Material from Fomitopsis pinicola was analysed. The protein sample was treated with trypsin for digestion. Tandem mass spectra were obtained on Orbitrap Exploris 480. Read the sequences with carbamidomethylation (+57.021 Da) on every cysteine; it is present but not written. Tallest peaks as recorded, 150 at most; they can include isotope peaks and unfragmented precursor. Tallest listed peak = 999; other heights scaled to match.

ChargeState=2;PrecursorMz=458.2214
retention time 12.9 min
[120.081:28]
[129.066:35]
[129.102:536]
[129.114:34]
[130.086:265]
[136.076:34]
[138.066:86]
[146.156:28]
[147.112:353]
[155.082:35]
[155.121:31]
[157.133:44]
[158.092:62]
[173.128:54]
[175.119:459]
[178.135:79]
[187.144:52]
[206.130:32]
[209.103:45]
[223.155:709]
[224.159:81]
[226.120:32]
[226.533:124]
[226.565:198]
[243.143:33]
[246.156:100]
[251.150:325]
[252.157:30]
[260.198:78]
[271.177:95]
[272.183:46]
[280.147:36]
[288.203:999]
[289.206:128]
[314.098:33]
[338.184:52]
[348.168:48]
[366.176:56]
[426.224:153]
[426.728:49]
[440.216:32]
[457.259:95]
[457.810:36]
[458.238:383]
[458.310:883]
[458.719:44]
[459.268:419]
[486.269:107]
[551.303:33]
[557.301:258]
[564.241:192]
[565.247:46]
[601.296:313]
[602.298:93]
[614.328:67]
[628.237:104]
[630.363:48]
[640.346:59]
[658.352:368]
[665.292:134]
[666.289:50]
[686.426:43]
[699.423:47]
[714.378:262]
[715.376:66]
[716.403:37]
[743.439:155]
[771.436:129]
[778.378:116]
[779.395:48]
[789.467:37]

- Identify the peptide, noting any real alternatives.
  HIDM(ox)DIR (confident)

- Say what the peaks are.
    129.114 imm(R)
  158.092 y1-NH3
  175.119 y1
  223.155 a2
  224.159 a2 isotope
  251.150 b2
  271.177 y2-NH3
  288.203 y2
  289.206 y2 isotope
  338.184 a3
  348.168 b3-H2O
  366.176 b3
  426.224 parent-CH4SO 2+
  426.728 parent-CH4SO 2+ isotope
  486.269 y4-CH4SO
  564.241 b5-CH4SO
  565.247 b5-CH4SO isotope
  601.296 y5-CH4SO
  602.298 y5-CH4SO isotope
  628.237 b5
  665.292 y5
  666.289 y5 isotope
  714.378 y6-CH4SO
  715.376 y6-CH4SO isotope
  778.378 y6

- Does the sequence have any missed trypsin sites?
  There are none.

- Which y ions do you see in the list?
  y1, y2, y5 and y6.